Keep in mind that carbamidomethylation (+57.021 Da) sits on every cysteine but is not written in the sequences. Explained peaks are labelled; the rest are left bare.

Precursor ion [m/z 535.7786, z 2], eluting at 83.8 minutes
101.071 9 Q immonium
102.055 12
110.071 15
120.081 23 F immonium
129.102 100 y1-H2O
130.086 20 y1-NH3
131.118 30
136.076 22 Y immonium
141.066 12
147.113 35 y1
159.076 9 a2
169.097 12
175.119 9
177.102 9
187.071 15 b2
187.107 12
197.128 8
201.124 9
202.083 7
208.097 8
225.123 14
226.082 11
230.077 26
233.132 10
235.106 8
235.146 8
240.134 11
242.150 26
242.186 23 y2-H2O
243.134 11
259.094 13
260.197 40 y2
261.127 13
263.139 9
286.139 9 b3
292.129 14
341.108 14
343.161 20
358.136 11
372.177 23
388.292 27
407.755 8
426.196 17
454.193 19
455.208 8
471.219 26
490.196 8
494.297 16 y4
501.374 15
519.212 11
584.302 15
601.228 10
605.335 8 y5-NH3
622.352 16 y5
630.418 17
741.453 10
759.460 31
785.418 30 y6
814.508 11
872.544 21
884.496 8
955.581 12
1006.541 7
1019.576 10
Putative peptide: ADVYQSFIK
Confidence: firm
Explained intensity: 36%; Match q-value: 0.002; Protein: Enolase (DPMN_159151, A0A9D4IQG2); Residues: 278-286; Specificity: one end was not made by the enzyme

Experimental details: Sample: Dreissena rostriformis bugensis. Proteins were digested with trypsin. Spectra were acquired on Q Exactive HF-X.